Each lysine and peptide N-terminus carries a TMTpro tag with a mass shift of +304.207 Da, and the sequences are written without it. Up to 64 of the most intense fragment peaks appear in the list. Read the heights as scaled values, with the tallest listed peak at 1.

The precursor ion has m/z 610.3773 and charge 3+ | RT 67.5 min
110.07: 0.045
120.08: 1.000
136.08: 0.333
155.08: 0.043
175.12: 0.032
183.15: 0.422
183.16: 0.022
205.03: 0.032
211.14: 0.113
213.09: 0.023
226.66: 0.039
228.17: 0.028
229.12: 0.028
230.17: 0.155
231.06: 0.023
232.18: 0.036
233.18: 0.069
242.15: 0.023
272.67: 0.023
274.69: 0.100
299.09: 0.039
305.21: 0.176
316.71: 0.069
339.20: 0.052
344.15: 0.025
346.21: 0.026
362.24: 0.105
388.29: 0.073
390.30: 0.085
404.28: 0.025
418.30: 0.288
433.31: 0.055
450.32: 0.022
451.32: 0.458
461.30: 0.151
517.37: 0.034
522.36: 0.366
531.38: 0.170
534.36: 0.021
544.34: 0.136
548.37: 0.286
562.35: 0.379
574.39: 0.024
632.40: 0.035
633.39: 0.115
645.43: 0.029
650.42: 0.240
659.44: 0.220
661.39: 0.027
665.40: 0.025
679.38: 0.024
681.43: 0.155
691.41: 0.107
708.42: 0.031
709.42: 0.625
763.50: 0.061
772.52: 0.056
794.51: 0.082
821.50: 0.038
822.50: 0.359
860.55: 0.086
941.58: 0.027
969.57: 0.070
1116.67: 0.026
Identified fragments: 120.08 [imm. F] | 709.42 [b4+] | 451.32 [y1+] | 183.15 [internal-PI-CO] | 562.35 [b3+] | 522.36 [y2+] | 822.50 [b5+] | 650.42 [y3+] | 305.21 [intact tag] | 681.43 [a4+] | 461.30 [b2+] | 544.34 [b3-H2O+] | 633.39 [y3-NH3+] | 211.14 [internal-PI] | 691.41 [b4-H2O+] | 362.24 [b1+] | 860.55 [y5+] | 794.51 [a5+] | 969.57 [b6+] | 763.50 [y4+] | 433.31 [a2+] | 339.20 [internal-PIQ] | 632.40 [y3-H2O+] | 941.58 [a6+] | 242.15 [internal-IQ] | 534.36 [a3+]
Peptide: GVTFLFPIQAK (very high)
Mods: only the fixed ones
Chemical formula: C76[13C]14H143N15[15N]4O20
Monoisotopic mass: 1828.1108 Da
Cleavages seen: 10 of 10
From protein: Nucleolar RNA helicase 2 (DDX21, Q9NR30)
Location: 205-215
Taxon: Homo sapiens
Residues whose order the peaks leave open: none

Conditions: Material from Homo sapiens was analysed. Conditions of this sample: strain: LNCaP; material: nuclear lysate. Cleaved with trypsin. The spectra come from Orbitrap Exploris 480, and fragmentation was by HCD.